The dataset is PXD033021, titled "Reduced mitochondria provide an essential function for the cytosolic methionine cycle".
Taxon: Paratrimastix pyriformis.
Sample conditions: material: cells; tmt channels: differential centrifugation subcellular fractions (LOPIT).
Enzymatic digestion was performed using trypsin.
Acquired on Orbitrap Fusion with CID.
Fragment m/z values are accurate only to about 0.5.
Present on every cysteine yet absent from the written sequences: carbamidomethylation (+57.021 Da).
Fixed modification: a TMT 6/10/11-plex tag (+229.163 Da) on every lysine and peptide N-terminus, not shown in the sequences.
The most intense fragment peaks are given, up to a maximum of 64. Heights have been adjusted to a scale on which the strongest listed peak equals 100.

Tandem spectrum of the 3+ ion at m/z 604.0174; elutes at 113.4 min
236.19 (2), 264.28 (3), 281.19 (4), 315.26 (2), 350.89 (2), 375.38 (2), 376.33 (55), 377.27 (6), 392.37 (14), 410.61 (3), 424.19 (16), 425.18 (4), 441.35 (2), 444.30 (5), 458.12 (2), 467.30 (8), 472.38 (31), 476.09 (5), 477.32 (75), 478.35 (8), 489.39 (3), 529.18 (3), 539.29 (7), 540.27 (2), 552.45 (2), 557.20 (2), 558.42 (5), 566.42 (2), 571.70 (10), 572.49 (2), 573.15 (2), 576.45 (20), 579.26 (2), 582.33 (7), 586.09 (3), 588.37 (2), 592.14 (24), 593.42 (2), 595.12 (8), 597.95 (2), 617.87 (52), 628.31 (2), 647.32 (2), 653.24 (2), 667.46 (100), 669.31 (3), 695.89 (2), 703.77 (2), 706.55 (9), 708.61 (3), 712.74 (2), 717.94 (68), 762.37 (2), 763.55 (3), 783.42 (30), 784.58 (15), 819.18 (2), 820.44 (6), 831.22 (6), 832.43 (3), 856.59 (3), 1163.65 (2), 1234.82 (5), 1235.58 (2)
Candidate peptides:
  TLYVGGLDDAVTK [secure]
Formula: C76[13C]8H138N16[15N]2O25; Matched intensity: 64%; Cleavages seen: 9 of 12
Peak assignments:
  667.46 b11^2+
  477.32 y2
  717.94 b12^2+
  376.33 y1
  617.87 b10^2+
  576.45 y3
  706.55 b4
  467.30 b7^2+
  478.35 y2 isotope
  582.33 b9^2+
  820.44 b6
  377.27 y1 isotope
  1234.82 b10
  444.30 b2
  558.42 y3-H2O
  763.55 b5
  1163.65 b9